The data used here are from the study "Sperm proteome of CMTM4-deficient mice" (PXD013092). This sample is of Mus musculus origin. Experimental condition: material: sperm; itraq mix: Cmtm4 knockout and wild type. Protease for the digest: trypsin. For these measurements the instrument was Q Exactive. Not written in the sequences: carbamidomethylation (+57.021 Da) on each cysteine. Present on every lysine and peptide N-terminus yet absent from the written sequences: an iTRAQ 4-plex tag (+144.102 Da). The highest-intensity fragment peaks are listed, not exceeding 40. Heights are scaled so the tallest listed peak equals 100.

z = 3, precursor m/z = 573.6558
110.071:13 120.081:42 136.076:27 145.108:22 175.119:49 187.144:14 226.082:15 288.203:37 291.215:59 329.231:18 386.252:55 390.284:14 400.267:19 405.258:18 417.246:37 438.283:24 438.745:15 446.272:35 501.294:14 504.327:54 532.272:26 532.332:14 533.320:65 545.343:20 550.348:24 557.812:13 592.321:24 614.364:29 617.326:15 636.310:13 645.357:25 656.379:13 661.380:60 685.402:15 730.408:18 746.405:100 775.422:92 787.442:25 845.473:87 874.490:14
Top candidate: ALGFQNVVTIDELR
Estimated probability: 99%
Chemical formula: C74[13C]3H127N20[15N]O23
Calculated monoisotopic mass: 1717.9485 Da
Precursor mass error: -1.7 ppm
Backbone bonds with an ion: 12 of 13
Fragment annotation:
110.071 13 ?
120.081 42 immonium F
136.076 27 ?
145.108 22 cleaved tag
175.119 49 y1
187.144 14 ?
226.082 15 ?
288.203 37 y2
291.215 59 ?
329.231 18 b2
386.252 55 b3
390.284 14 ?
400.267 19 ?
405.258 18 ?
417.246 37 y3
438.283 24 ?
438.745 15 ?
446.272 35 ?
501.294 14 ?
504.327 54 ?
532.272 26 y4
532.332 14 ?
533.320 65 b4
545.343 20 ?
550.348 24 ?
557.812 13 ?
592.321 24 ?
614.364 29 ?
617.326 15 ?
636.310 13 ?
645.357 25 y5
656.379 13 ?
661.380 60 b5
685.402 15 ?
730.408 18 ?
746.405 100 y6
775.422 92 b6
787.442 25 ?
845.473 87 y7
874.490 14 b7